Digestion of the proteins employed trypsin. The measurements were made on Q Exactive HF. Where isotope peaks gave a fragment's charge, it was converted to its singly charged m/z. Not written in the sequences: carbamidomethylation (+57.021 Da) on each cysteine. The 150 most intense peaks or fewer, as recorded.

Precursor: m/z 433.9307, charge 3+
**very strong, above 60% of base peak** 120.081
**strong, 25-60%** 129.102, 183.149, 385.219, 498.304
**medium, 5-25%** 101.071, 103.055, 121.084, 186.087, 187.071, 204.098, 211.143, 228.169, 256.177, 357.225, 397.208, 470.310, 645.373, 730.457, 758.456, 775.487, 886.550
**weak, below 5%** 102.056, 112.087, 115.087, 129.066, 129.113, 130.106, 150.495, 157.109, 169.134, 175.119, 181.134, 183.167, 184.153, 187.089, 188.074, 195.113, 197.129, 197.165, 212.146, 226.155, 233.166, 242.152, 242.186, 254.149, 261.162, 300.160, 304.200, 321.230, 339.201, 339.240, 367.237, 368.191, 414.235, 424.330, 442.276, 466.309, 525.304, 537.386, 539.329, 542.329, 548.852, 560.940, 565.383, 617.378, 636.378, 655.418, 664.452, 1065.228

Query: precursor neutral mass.
Result 1298.770 Da; calc: (m/z − 1.00728) × 3.

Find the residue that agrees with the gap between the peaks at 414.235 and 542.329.
The peaks are 128.094 apart, matching lysine (K) with residue mass 128.095.

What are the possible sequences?
RVEIFLKPIQG
Confidence: 99%

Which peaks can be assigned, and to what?
101.071 (imm Q), 102.056 (imm E), 112.087 (imm R-NH3), 120.081 (b2-NH3(2+)), 129.113 (a1), 183.149 (int. PI-CO), 184.153 (int. PI-CO+i), 186.087 (y2-H2O), 187.071 (y2-NH3), 187.089 (y2-H2O+i), 188.074 (y2-NH3+i), 204.098 (y2), 211.143 (int. PI), 212.146 (int. PI+i), 226.155 (int. KP), 233.166 (int. IF-CO), 242.152 (int. IQ), 242.186 (int. LK), 256.177 (b2), 261.162 (int. IF), 339.201 (int. PIQ), 339.240 (int. LKP), 357.225 (a3), 368.191 (b3-NH3), 385.219 (b3), 397.208 (y4-NH3), 414.235 (y4), 470.310 (a4), 498.304 (b4), 525.304 (y5-NH3), 542.329 (y5), 548.852 (b9(2+)), 617.378 (a5), 645.373 (b5), 655.418 (y6), 730.457 (a6), 758.456 (b6), 886.550 (b7)

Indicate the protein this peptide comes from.
OmpA family protein (H16_A2944, Q0K7K1), residues 202 to 212.